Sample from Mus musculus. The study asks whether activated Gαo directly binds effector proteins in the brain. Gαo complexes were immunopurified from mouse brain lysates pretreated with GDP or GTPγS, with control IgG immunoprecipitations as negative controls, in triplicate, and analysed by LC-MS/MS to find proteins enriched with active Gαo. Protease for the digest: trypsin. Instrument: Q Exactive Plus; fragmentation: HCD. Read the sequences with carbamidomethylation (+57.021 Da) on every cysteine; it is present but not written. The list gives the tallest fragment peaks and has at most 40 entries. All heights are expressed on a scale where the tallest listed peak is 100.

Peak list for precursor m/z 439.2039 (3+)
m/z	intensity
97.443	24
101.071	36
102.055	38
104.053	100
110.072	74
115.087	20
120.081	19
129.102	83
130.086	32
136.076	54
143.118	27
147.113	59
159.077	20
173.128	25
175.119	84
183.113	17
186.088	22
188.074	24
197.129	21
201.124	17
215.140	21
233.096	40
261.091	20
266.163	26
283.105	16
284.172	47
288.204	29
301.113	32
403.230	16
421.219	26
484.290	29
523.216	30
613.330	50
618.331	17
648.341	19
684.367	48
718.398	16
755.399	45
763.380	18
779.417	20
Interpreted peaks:
147.113 y(1)
284.172 y(2)
484.290 y(4)
613.330 y(5)
684.367 y(6)
755.399 y(7)
261.091 b(2)
129.102 y(1)-H2O
130.086 y(1)-NH3
266.163 y(2)-H2O
233.096 a(2)
173.128 internal SL-CO
183.113 internal SL-H2O
186.088 internal GQ
201.124 internal SL
301.113 internal DGQ
101.071 immonium Q
102.055 immonium E
104.053 immonium M
110.072 immonium H
Peptide call: MEDGQAAESLHK
Posterior probability: 99%
Also possible: none
Matched intensity: 62%; Bond coverage: 7 of 11; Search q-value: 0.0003; Protein match: Neurofibromin (Nf1, Q04690); Protein positions: 801-812; Precursor neutral mass: 1314.590 Da; Order not fixed by the main ion series: M1-E2, D3-Q5, S9-L10